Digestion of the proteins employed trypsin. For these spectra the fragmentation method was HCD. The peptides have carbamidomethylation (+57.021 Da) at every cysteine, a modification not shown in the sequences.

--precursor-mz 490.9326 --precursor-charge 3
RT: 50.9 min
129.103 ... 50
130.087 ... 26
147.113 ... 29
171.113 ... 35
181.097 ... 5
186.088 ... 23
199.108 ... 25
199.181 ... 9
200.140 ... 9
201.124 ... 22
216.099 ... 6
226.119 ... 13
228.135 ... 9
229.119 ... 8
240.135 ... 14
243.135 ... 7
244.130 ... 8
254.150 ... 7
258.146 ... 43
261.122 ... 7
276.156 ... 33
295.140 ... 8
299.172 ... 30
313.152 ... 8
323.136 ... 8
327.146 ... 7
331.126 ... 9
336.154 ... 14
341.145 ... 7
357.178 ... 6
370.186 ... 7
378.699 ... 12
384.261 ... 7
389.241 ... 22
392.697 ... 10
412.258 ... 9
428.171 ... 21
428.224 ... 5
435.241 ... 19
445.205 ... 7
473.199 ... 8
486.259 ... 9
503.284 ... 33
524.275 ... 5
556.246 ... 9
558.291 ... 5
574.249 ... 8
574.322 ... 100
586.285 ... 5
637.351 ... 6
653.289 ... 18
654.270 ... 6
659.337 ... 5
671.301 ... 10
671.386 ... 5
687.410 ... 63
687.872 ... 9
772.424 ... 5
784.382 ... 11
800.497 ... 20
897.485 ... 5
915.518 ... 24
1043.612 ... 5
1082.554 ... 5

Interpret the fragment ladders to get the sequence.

A neutral mass of 1469.776 Da follows from the precursor at m/z 490.9326 with charge 3+.

y series, read from the C-terminus, starting from water plus a proton (19.018):
y1 147.113: +128.095 = K
y2 276.156: +129.043 = E
y3 389.241: +113.085 = L/I
y4 503.284: +114.043 = N
y5 574.322: +71.038 = A
y6 687.410: +113.088 = L/I
y7 800.497: +113.087 = L/I
y8 915.518: +115.021 = D
y9 1043.612: +128.094 = K
Whole peptide (MH+) minus the last y ion: 427.17 = a gap (residues unknown)

b series from the N-terminal end, starting value H+ (1.007):
b2 199.108: +198.101 = a gap that may be P + T (this step gives no order)
b3 313.152: +114.044 = N
b ion 671.301: +358.149 = a gap (residues unknown)
b ion 784.382: +113.081 = L/I
b ion 1082.554: +298.172 = a gap (residues unknown)
The whole peptide (MH+ - H2O) lies 370.22 above the last b ion, matching a gap (residues unknown)

Across the two ladders, b 313.152 to the complement of y 1043.612: 115.03 = D

Combined: [198.101]NDKDLLANLEK. These steps give only the mass of each gap. I and L are not distinguished.

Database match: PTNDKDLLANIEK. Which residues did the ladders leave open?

- PT: calculated 198.100, observed 198.101
Peptide mass: 1469.773 Da (calculated).

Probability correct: 99%
Fragment matches: y5 at 574.322 | y6 at 687.410 | y1-H2O at 129.103 | y2-H2O at 258.146 | a2 at 171.113 | y2 at 276.156 | y4 at 503.284 | LAN internal at 299.172 | y1 at 147.113 | y1-NH3 at 130.087 | b2 at 199.108 | y8 at 915.518 | AN internal at 186.088 | DL-CO internal at 201.124 | y3 at 389.241 | y7 at 800.497 | b6-H2O at 653.289 | b6^2+ at 336.154 | b7 at 784.382 | b7^2+ at 392.697 | b6 at 671.301 | NI-CO internal at 200.140 | y4-NH3 at 486.259 | LLAN internal at 412.258 | TND internal at 331.126 | NI internal at 228.135 | b3 at 313.152 | NDKD internal at 473.199 | DK internal at 244.130 | b3-H2O at 295.140 | DL internal at 229.119 | b6-H2O^2+ at 327.146 | IE internal at 243.135 | TN internal at 216.099 | NIE internal at 357.178 | b6-NH3 at 654.270 | b2-H2O at 181.097 | y9 at 1043.612 | b10 at 1082.554